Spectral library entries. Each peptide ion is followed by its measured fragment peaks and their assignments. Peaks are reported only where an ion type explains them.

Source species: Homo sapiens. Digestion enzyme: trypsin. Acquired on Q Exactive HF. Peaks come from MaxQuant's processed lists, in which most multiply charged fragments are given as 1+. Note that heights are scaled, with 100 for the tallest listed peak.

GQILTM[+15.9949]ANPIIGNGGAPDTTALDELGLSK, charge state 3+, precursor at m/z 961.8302
{1506.756, 9}[b16-H2O] {1359.697, 100}[y13] {1341.667, 5}[y13-H2O] {1262.632, 6}[y12] {1147.610, 9}[y11]
{1055.546, 6}[b10] {1046.560, 8}[y10] {945.521, 17}[y9] {874.476, 13}[y8] {845.415, 10}[b8]
{828.389, 4}[b8-NH3] {761.403, 17}[y7] {671.347, 6}[y13-H2O++] {646.375, 10}[y6] {517.331, 6}[y5]
{486.217, 5}[internal PDTTA] {404.250, 8}[y4] {347.233, 5}[y3] {333.122, 5}[internal M[+15.9949]AN] {314.136, 8}[internal PDT]
{299.172, 25}[b3] {296.123, 5}[internal PDT-H2O] {234.146, 9}[y2] {213.087, 21}[internal PD] {211.144, 6}[internal PI]
{186.087, 32}[b2] {185.092, 8}[internal PD-CO] {183.149, 7}[internal PI-CO] {172.072, 5}[internal GN] {169.061, 7}[b2-NH3]
{147.112, 5}[y1]
How sure: secure